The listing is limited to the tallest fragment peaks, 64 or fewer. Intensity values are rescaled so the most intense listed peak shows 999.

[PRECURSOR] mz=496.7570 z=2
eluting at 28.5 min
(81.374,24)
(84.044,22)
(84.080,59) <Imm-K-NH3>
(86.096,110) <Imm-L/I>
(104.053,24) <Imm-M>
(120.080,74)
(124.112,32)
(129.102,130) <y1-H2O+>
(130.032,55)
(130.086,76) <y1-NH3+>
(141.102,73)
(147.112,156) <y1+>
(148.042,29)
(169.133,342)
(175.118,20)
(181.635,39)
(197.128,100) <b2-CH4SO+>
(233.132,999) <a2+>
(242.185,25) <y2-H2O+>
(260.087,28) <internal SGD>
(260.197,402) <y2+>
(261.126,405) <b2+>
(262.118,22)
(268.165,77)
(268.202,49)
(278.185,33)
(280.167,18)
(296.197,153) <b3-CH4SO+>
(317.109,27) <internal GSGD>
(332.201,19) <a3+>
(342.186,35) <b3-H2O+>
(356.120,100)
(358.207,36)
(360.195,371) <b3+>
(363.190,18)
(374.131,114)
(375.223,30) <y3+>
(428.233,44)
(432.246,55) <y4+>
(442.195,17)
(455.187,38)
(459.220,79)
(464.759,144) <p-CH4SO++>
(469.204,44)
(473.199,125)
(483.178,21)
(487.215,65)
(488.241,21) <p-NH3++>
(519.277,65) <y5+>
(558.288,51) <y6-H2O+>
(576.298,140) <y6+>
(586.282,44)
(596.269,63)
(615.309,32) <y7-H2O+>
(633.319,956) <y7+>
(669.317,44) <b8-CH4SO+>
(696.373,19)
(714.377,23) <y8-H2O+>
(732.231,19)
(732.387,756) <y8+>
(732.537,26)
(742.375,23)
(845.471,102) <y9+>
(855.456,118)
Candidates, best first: {"M[Oxidation]LVGGSGDIK": "high, 99%"}
Chemical formula: C41H73N11O15S
Calculated mass: 991.5008 Da
Mass error: -1.4 ppm
Explained intensity: 74%
Bonds covered: 9 of 9
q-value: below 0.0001
Precursor neutral mass: 991.499 Da

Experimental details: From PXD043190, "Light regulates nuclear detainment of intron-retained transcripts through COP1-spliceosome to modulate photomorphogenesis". Taxonomy: Arabidopsis thaliana. Experimental condition: genotype: DCS2 overexpression (YFP tag); treatment: immunoprecipitation bait DCS2 (YFP tag). Enzymatic digestion was performed using trypsin. For these measurements the instrument was Orbitrap Fusion and fragmentation was done by HCD.